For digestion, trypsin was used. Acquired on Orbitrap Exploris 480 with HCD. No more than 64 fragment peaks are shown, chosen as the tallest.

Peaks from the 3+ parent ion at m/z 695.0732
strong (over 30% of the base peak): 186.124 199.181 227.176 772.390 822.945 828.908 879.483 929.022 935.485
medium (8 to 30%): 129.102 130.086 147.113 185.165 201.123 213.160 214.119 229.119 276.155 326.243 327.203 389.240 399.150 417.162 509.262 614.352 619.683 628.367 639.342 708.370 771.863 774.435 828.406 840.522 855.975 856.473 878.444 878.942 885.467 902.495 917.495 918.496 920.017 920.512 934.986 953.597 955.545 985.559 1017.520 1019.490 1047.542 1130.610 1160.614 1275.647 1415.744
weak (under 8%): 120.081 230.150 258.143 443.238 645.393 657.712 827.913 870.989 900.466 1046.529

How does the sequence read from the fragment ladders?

The precursor ion (m/z 695.0732, charge 3+) has a neutral mass of 2082.198 Da.

The y series goes from the C-terminus, and its starting value is water plus a proton (19.018):
y1 147.113: +128.095 = K
y2 276.155: +129.042 = E
y3 389.240: +113.085 = L/I
y5 645.393: +256.153 = a gap that may be K + Q (this step gives no order)
y6 774.435: +129.042 = E
y7 902.495: +128.060 = Q
y8 1017.520: +115.025 = D
y9 1130.610: +113.090 = L/I
y? 1415.744: +285.134 = a gap that may be E + R, or V + W (this step gives no order)
From the final y ion to the whole peptide (MH+): 667.46 = unidentified residues

Take a proton (1.007) as the start and read the b series from the N-terminus:
b2 227.176: +226.169 = maybe L/I + L/I
b3 326.243: +99.067 = V
b? 840.522: +514.279 = unidentified residues
b? 953.597: +113.075 = L/I

Joining the ladders at b 326.243 and y 1415.744: 342.23 = unidentified residues
Joining the ladders at b 840.522 and y 1415.744: 172.05 = a gap that may be D + G (this step gives no order)

So far the sequence reads {226.169}V{342.23}{172.05}LLDQE{256.153}LEK, with masses in place of the unread parts. Any L could be I.

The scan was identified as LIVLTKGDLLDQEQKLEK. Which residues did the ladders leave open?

LI accounts for the 226.169 gap (calc. 226.168).
LTK accounts for the 342.23 gap (calc. 342.227).
GD accounts for the 172.05 gap (calc. 172.048).
QK accounts for the 256.153 gap (calc. 256.154).
The peptide's calculated mass is 2082.194 Da.

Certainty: 99%
Fragment ions: 129.10 (y1-18); 130.09 (y1-17); 147.11 (y1); 185.17 (int. IV-28); 186.12 (int. KG); 199.18 (a2); 201.12 (int. DL-28); 213.16 (int. IV); 227.18 (b2); 229.12 (int. DL); 230.15 (int. TK); 258.14 (y2-18); 276.16 (y2); 326.24 (b3); 389.24 (y3); 443.24 (y7-17^2+); 509.26 (y8^2+); 619.68 (y16^3+); 628.37 (y5-17); 645.39 (y5); 708.37 (y12^2+); 774.44 (y6); 822.95 (y14^2+); 840.52 (b8); 879.48 (y15^2+); 885.47 (y7-17); 902.50 (y7); 920.02 (y16-18^2+); 920.51 (y16-17^2+); 929.02 (y16^2+); 953.60 (b9); 985.56 (y17^2+); 1017.52 (y8); 1130.61 (y9); 1415.74 (y12)